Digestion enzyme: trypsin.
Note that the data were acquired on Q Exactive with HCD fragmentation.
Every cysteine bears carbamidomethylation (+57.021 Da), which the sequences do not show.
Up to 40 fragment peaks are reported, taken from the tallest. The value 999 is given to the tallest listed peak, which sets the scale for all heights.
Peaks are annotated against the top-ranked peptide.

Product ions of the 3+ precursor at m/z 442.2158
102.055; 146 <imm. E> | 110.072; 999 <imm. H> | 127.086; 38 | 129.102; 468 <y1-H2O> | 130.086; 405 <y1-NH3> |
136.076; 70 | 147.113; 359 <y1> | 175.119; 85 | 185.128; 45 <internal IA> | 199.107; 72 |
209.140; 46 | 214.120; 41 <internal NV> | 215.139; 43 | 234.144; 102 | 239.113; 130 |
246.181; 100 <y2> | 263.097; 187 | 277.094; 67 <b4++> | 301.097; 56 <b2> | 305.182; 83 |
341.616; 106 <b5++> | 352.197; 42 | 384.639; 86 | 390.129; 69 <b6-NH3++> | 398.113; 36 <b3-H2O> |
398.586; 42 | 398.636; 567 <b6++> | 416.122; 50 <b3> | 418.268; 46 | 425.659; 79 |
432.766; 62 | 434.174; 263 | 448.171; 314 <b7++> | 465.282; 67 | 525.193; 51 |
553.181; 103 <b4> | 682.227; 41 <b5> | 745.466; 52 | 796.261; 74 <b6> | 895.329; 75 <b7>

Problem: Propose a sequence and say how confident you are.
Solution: H[Oxidation]M[Oxidation]DHENVIAVK, probability 90%

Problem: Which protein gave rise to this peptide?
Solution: Mitogen-activated protein kinase 4 (MPK4, Q39024), residues 96 to 106 (not unique: other genes encoding it, 2).